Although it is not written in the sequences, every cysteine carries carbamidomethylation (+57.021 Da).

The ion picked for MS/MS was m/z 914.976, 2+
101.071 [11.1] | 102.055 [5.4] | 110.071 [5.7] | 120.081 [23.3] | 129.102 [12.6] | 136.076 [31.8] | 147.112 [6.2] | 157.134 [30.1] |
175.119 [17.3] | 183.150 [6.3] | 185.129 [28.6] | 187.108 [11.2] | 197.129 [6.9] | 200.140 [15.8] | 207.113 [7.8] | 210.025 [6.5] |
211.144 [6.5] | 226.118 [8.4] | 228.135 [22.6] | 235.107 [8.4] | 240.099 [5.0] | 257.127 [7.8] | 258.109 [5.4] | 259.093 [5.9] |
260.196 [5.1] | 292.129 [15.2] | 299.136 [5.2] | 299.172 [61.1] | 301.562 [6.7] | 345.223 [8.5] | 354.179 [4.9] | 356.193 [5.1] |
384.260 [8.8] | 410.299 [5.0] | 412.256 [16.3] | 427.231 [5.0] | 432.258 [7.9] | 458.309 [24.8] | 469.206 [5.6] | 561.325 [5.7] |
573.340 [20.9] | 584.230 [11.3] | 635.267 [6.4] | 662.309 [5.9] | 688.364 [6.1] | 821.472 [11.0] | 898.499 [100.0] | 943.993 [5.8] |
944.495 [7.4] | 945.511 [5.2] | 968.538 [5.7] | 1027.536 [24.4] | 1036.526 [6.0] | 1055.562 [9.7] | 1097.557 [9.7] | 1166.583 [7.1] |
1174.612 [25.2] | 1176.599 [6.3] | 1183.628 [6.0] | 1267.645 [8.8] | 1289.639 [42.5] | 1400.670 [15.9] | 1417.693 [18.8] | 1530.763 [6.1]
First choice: ALNLQDFEPIDDLAVR [0.99]
Monoisotopic mass: 1827.9367 Da | Share of listed intensity explained: 63% | Bond coverage: 12 of 15 | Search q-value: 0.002 | Precursor neutral mass: 1827.937 Da | Termini: one end was not made by the enzyme
Annotated peaks:
- 175.12: y1
- 345.22: y3
- 458.31: y4
- 573.34: y5
- 688.36: y6
- 898.50: y8
- 1027.54: y9
- 1174.61: y10
- 1289.64: y11
- 1417.69: y12
- 185.13: b2
- 299.17: b3
- 412.26: b4
- 1400.67: y12-NH3
- 157.13: a2
- 384.26: a4
- 183.15: internal PI-CO
- 200.14: internal LN-CO
- 211.14: internal PI
- 228.14: internal LN
- 356.19: internal NLQ
- 101.07: immonium Q
- 102.06: immonium E
- 120.08: immonium F

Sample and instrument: The sample was taken from Dreissena rostriformis bugensis. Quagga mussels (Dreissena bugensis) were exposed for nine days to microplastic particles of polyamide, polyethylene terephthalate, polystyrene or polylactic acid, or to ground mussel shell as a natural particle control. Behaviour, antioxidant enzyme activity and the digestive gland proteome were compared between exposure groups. The proteins underwent trypsin digestion. Instrument for these spectra: Q Exactive HF-X.